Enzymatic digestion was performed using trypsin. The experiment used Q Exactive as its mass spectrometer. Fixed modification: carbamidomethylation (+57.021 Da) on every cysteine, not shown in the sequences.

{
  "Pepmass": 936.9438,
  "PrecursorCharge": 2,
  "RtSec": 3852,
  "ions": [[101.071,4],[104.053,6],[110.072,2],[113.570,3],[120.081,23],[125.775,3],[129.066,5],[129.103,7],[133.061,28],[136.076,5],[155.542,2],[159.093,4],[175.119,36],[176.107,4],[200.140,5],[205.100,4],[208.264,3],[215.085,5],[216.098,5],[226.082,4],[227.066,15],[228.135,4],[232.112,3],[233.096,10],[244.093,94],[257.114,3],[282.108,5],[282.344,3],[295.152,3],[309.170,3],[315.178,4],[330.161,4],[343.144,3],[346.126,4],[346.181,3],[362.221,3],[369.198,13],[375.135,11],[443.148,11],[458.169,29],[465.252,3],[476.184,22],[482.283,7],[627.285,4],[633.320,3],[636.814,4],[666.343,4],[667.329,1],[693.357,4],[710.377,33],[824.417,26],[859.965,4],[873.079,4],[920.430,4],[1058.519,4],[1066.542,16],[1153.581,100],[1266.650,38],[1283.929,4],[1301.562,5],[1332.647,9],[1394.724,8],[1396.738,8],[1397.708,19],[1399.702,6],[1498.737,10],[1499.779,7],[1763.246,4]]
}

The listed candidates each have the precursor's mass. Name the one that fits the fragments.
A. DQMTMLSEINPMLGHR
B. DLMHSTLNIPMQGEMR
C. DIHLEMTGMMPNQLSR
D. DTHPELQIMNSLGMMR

Select A (DQMTMLSEINPMLGHR). Totals of matched b and y ions: 13 for A, 1 for B, 1 for C and 1 for D.

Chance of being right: 0.99
Fragment assignments: 175.12 = y1, 369.20 = y3, 482.28 = y4, 710.38 = y6, 824.42 = y7, 1066.54 = y9, 1153.58 = y10, 1266.65 = y11, 1397.71 = y12, 1498.74 = y13, 244.09 = b2, 375.14 = b3, 476.18 = b4, 295.15 = y2-17, 465.25 = y4-17, 693.36 = y6-17, 226.08 = b2-18, 227.07 = b2-17, 458.17 = b4-18, 216.10 = a2, 200.14 = internal IN-28, 205.10 = internal MT-28, 215.09 = internal MT-18, 228.14 = internal IN, 233.10 = internal MT, 343.14 = internal NPM, 346.18 = internal TML, 101.07 = imm Q, 104.05 = imm M, 110.07 = imm H